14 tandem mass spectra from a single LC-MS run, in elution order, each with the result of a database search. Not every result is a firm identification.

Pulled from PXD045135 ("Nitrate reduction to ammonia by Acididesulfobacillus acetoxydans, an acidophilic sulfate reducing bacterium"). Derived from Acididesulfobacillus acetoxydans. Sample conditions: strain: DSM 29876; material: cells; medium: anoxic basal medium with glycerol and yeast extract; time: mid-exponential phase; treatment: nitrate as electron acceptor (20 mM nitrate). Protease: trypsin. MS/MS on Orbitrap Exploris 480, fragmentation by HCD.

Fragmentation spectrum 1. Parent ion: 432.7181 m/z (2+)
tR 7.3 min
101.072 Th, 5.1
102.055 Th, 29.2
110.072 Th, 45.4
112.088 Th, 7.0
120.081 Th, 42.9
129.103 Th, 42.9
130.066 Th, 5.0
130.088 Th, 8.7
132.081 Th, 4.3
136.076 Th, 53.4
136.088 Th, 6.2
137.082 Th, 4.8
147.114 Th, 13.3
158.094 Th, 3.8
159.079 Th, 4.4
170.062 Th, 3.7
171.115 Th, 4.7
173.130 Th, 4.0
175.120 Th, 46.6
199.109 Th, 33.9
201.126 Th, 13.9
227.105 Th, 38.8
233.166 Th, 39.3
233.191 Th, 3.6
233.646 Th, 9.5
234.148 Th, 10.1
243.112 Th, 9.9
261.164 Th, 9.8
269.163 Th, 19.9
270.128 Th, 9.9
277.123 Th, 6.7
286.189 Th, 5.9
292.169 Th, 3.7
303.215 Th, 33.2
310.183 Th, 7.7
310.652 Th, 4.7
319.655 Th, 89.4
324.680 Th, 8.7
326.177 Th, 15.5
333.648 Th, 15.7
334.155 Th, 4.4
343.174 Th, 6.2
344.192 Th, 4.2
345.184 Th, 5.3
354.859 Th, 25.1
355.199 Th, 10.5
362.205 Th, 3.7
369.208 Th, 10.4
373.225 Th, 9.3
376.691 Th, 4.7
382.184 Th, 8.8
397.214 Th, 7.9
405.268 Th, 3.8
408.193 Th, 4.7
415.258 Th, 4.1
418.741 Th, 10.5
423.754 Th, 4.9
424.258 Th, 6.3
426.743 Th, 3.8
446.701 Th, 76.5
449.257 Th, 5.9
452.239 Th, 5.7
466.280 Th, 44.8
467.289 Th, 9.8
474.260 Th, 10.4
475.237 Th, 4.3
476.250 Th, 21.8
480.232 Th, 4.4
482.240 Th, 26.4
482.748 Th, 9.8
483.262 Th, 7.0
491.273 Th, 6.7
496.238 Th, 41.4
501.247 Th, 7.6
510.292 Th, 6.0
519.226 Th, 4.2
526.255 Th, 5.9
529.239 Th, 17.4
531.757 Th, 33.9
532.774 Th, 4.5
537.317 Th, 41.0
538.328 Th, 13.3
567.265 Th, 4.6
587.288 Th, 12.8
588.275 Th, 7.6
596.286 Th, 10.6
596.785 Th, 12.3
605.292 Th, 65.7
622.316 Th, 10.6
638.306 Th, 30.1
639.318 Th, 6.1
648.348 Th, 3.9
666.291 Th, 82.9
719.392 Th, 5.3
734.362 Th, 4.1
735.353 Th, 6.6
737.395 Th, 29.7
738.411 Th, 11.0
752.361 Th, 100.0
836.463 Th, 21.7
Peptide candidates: unknown

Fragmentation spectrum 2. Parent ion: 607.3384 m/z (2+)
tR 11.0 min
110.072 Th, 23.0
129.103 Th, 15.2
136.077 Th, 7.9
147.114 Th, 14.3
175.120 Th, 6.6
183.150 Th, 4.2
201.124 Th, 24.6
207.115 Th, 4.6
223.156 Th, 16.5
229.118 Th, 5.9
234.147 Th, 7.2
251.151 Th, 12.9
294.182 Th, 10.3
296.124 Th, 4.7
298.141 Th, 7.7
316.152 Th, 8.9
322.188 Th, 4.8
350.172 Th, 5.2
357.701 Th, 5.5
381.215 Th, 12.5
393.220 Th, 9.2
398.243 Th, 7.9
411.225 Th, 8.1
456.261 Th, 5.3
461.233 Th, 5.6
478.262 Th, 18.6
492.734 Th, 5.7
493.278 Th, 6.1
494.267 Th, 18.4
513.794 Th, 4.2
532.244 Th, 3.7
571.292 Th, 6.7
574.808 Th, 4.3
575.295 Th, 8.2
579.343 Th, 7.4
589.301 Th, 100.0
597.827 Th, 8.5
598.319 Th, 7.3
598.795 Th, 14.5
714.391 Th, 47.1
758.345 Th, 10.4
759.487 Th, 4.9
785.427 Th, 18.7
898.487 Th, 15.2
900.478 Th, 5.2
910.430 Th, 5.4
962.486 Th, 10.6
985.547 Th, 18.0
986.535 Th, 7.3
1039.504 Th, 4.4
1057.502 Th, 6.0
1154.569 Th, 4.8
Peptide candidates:
1. DISLAPQGERK (confidence 80%)
2. something unlisted (confidence 20%)
Labelled peaks: 129.10 y1-H2O+, 147.11 y1+, 201.12 a2+, 229.12 b2+, 298.14 b3-H2O+, 316.15 b3+, 357.70 y6++, 393.22 y7++, 411.23 b4-H2O+, 493.28 y9++, 598.32 prec-H2O++, 714.39 y6+, 785.43 y7+, 985.55 y9+

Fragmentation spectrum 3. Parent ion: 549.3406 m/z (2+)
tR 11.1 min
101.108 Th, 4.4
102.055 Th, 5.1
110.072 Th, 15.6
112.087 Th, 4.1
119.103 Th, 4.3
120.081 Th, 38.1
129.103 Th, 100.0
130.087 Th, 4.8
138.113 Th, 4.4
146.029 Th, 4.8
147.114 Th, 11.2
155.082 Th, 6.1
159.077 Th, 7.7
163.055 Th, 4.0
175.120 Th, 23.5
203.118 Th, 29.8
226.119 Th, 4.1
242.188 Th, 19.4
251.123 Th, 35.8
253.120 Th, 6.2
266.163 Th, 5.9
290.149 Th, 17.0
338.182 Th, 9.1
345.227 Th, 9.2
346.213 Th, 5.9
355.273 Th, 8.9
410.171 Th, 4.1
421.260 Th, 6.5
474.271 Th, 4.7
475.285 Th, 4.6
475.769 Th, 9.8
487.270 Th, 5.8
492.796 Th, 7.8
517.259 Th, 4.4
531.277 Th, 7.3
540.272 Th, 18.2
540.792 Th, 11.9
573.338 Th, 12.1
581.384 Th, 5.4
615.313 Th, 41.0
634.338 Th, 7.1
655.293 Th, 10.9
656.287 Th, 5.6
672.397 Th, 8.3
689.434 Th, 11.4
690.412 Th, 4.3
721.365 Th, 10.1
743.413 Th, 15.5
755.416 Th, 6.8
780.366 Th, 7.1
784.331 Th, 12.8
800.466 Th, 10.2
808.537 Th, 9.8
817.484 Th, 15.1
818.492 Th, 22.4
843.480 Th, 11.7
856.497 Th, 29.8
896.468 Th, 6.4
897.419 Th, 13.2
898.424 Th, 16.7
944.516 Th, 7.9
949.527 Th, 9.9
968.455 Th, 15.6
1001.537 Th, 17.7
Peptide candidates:
1. KLGIPTVVDR (confidence 30%)
2. KLIGPTVVDR (confidence 5%)
3. something unlisted (confidence 65%)
Labelled peaks (top candidate): 101.11 a1+, 112.09 immonium R-NH3, 175.12 y1+, 242.19 b2+, 290.15 y2+, 808.54 b8+, 856.50 y8+

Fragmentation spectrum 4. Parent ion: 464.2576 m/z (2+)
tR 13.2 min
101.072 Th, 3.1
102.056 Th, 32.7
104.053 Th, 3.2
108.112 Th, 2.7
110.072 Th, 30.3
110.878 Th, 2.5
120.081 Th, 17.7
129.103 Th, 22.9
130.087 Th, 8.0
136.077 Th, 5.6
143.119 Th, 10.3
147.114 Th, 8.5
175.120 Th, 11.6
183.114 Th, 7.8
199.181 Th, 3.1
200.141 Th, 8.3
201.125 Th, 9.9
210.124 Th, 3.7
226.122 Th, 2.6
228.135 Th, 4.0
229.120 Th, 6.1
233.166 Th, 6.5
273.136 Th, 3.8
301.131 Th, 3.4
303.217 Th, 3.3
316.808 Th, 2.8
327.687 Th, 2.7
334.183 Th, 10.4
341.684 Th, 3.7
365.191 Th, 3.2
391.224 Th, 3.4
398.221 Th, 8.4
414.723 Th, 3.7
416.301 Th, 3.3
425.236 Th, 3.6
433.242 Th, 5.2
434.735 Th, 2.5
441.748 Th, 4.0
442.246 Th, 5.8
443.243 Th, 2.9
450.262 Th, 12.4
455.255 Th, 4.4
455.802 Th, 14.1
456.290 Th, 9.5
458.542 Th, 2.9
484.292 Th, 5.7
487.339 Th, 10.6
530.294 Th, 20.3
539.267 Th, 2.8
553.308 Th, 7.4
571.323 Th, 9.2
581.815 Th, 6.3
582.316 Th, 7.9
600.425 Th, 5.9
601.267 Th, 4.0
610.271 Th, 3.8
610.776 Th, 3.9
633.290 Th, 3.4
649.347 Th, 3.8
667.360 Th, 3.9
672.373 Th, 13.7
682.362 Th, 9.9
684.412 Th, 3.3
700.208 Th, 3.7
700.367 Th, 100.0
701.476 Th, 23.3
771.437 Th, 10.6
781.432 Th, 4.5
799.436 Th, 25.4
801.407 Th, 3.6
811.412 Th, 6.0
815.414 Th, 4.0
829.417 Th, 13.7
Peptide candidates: unknown

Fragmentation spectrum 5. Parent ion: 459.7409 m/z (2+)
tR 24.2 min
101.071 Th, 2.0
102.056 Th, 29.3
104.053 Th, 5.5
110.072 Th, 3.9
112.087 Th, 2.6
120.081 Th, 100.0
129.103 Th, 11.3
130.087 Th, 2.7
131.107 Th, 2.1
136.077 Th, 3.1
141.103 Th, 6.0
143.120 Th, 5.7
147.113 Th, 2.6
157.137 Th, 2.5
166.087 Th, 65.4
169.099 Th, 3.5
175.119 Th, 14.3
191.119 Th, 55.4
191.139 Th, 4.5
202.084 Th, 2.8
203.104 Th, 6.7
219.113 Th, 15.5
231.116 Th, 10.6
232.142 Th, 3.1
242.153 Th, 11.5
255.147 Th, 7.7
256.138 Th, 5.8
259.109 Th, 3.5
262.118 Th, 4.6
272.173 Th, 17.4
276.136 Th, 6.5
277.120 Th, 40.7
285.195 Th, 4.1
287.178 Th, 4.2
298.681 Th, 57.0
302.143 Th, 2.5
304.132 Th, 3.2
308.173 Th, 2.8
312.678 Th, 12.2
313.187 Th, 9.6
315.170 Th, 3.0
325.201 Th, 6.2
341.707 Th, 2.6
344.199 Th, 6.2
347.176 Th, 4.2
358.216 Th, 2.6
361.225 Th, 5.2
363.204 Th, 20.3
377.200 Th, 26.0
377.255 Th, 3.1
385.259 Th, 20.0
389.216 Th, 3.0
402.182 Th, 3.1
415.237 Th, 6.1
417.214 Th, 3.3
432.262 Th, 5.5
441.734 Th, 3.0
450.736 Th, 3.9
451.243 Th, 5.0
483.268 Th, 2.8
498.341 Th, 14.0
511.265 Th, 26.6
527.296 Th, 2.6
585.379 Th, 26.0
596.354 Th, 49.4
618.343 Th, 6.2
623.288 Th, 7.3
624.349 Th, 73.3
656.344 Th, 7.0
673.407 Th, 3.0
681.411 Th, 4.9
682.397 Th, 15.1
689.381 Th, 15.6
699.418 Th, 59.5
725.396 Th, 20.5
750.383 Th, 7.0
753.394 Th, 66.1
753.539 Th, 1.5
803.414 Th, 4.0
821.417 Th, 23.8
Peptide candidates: unknown

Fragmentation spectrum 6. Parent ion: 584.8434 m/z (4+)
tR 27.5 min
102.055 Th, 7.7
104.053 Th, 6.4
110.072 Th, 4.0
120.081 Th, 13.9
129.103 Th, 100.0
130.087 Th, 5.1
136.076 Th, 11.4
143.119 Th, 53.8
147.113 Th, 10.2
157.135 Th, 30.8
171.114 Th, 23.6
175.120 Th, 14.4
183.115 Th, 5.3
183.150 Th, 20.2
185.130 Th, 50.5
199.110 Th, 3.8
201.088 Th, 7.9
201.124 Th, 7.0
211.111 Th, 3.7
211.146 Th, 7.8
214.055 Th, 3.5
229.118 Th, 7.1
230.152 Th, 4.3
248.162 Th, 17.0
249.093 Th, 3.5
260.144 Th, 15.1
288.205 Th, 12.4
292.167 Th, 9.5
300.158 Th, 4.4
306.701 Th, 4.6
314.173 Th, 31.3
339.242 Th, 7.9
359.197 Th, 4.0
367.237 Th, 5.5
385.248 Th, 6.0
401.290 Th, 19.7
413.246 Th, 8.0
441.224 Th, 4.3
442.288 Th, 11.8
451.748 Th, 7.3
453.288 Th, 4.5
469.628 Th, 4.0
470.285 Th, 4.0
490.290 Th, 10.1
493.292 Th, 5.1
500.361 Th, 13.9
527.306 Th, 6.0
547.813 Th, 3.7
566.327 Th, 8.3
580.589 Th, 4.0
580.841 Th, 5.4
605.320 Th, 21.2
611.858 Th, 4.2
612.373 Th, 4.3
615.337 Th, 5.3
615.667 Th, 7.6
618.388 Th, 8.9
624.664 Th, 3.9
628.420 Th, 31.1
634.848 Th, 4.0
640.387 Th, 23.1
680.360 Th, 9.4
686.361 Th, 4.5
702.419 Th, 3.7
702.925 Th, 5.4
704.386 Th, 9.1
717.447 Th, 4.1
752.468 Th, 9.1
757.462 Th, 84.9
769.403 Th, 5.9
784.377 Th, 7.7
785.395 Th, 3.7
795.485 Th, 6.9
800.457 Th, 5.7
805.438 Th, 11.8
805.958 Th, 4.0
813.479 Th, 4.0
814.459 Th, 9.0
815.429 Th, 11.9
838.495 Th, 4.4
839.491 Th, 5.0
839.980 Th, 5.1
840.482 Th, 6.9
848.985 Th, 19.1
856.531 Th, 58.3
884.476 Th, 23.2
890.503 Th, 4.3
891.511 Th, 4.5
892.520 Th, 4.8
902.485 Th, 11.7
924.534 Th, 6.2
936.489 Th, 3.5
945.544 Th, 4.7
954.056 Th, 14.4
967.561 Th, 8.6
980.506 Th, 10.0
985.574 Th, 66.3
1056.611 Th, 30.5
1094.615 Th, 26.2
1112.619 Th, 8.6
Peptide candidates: no peptide assigned
A peptide near this m/z would explain some peaks: LAEVEQVLLR/2 at m/z 585.35, with 175.12 y1+, 185.13 b2+, 288.21 y2+, 314.17 b3+, 401.29 y3+, 757.46 y6+, 856.53 y7+, 985.57 y8+, 1056.61 y9+

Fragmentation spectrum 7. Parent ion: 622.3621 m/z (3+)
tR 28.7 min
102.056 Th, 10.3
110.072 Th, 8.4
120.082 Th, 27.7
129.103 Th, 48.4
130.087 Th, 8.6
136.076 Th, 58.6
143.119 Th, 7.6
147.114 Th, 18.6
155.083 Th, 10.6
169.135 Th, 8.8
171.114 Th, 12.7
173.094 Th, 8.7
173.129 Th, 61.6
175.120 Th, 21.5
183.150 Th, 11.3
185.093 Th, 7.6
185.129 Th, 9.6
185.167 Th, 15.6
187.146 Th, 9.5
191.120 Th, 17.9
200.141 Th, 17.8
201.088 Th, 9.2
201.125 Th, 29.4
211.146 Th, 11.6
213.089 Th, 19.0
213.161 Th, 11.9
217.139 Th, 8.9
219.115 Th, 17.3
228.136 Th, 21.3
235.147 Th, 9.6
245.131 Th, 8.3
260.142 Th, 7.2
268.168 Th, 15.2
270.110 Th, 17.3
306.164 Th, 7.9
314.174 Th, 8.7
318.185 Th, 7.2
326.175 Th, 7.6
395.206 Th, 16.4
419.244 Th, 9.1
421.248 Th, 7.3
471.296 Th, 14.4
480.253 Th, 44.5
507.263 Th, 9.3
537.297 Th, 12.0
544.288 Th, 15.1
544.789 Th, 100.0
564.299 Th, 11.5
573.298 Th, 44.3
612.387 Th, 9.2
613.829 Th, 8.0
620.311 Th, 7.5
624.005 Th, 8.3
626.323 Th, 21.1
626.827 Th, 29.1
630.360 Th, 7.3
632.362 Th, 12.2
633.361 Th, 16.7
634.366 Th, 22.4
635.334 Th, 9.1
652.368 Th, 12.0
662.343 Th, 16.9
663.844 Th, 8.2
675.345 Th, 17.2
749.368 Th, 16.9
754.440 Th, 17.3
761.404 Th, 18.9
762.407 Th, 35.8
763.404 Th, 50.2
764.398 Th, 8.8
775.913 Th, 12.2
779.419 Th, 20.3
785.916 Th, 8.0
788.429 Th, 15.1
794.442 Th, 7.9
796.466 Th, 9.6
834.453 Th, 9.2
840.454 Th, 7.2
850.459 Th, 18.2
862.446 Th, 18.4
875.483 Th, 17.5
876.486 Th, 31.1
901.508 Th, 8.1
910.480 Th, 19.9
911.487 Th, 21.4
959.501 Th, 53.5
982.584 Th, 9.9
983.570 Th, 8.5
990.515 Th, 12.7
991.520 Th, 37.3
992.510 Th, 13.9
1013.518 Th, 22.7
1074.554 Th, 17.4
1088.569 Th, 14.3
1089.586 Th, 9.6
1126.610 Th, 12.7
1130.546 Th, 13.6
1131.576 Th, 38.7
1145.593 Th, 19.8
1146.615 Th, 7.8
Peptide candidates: no peptide assigned

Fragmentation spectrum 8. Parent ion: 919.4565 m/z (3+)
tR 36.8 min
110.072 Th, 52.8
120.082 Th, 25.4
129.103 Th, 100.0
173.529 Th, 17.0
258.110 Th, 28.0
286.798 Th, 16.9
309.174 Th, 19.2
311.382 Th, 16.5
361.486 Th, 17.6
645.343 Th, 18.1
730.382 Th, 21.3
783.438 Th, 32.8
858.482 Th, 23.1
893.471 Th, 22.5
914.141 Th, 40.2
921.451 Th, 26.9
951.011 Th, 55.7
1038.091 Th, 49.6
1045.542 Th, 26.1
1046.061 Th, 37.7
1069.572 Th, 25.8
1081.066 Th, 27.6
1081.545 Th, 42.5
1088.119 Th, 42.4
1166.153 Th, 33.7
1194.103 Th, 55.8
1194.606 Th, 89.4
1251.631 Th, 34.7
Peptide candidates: no reliable match

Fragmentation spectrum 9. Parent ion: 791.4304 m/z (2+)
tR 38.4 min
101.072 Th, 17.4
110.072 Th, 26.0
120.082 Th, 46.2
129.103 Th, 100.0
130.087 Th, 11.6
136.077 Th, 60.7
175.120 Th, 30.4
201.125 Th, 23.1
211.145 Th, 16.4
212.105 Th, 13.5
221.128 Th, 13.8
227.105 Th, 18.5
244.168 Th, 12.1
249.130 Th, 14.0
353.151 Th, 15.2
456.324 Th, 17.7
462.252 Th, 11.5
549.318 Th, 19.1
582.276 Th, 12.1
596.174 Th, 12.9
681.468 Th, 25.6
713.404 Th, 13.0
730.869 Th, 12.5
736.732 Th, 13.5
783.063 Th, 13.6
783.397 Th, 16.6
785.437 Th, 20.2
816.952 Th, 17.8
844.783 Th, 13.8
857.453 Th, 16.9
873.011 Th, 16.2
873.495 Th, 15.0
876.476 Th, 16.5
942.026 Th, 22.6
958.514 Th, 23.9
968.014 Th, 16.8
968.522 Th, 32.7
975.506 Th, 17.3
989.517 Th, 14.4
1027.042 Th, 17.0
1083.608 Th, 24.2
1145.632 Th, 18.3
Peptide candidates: not identified

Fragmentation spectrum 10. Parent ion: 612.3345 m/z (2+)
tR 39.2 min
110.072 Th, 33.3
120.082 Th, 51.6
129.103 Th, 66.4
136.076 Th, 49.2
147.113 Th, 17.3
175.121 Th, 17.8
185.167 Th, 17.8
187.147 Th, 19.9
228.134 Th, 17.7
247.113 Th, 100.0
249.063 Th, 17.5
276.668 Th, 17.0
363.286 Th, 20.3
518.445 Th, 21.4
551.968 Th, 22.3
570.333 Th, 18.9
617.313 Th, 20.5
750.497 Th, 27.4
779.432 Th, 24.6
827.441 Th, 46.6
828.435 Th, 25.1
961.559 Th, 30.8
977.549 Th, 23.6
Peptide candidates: none found

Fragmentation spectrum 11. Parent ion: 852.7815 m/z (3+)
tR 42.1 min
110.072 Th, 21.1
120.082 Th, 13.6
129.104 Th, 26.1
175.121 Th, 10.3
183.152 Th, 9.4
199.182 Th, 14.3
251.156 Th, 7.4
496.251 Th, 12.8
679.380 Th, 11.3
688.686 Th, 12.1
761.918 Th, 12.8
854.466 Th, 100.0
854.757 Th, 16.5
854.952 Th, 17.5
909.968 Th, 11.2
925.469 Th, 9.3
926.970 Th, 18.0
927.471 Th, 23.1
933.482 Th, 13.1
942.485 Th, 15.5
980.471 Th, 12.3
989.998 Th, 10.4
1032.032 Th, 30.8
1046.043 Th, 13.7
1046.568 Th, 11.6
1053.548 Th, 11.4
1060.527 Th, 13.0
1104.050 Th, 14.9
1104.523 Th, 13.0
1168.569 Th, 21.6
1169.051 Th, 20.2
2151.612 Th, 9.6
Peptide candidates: unidentified

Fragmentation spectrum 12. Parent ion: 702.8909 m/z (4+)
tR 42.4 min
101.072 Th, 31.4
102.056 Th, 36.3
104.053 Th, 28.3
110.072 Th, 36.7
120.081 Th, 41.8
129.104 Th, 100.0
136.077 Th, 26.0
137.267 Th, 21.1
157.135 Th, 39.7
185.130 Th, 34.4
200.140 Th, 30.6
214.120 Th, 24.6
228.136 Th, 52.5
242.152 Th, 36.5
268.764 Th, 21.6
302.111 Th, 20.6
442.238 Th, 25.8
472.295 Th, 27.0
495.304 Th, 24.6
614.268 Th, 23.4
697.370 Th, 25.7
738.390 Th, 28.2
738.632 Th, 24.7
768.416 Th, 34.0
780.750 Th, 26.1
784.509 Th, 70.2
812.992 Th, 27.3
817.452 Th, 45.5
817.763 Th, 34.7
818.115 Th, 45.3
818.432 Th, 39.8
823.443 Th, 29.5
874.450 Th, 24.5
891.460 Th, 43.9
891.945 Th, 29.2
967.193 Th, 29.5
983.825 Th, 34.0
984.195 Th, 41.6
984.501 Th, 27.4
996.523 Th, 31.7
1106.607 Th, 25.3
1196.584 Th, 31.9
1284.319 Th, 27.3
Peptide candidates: unidentified

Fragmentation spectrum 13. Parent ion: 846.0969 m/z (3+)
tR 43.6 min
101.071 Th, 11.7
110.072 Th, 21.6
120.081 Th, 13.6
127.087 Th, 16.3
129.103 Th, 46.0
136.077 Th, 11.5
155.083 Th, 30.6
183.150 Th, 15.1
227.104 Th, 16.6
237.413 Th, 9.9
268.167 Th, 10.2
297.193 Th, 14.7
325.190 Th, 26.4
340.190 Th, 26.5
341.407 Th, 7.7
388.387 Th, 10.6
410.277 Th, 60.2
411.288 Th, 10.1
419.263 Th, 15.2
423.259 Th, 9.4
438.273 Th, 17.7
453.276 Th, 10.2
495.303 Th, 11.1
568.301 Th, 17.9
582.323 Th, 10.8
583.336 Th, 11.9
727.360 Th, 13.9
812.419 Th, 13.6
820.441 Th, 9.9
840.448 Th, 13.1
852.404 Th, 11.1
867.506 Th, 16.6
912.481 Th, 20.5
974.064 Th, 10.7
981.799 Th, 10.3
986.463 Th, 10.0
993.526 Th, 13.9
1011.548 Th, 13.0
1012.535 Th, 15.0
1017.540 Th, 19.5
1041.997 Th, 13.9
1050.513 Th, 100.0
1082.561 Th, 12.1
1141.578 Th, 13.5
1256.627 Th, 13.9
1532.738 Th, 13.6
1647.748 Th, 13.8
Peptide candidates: unassigned
A peptide near this m/z would explain some peaks: GPIGIPELIDFEDESLETYGKSK/3 at m/z 846.43, with 155.08 b2+, 268.17 b3+, 419.26 y4+, 438.27 b5+, 582.32 y5+, 812.42 y7+, 1012.54 y9+, 1141.58 y10+, 1647.75 y14+

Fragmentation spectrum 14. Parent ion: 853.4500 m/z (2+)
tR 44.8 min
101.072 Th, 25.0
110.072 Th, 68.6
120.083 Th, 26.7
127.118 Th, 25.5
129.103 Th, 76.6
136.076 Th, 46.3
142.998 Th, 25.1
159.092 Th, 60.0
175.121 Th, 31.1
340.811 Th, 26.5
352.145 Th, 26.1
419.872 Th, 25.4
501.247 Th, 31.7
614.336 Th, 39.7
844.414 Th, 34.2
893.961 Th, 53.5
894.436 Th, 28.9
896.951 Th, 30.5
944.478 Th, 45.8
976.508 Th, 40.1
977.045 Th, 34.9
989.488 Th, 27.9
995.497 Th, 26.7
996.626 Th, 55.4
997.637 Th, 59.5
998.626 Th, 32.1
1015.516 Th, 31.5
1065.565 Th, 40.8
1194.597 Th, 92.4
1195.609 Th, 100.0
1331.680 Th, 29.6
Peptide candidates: unidentified